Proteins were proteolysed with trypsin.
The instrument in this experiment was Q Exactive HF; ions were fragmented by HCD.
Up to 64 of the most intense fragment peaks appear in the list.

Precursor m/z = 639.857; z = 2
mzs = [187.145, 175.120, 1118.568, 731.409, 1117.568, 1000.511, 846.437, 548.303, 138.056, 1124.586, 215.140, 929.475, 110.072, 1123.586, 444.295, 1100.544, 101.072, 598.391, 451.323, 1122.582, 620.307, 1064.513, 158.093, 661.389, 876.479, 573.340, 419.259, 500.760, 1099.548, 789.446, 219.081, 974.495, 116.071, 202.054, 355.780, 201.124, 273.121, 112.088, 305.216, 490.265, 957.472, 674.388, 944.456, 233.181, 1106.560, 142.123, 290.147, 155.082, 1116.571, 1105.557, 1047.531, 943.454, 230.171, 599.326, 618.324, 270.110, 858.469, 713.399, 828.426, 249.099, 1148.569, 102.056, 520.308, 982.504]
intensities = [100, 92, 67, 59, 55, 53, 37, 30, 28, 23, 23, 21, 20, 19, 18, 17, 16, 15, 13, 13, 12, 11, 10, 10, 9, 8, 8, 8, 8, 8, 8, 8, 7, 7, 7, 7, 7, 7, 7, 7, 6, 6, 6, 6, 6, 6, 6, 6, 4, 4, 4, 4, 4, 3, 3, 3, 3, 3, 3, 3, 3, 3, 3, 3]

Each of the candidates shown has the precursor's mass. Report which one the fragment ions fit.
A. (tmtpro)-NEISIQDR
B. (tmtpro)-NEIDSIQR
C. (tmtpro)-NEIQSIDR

Answer C: (tmtpro)-NEIQSIDR. Matched b and y ions: 7 for A, 6 for B and 10 for C.

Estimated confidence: confident, 99%
Peak annotations: 175.12 -> y1, 731.41 -> y6, 548.30 -> b2, 101.07 -> Q immonium, 158.09 -> y1-17, 661.39 -> b3, 876.48 -> b5, 419.26 -> b1, 789.45 -> b4, 273.12 -> y2-17, 112.09 -> R-17 immonium, 305.22 -> tag ion, 490.27 -> y4, 290.15 -> y2, 618.32 -> y5, 858.47 -> b5-18, 713.40 -> y6-18, 102.06 -> E immonium, 520.31 -> a2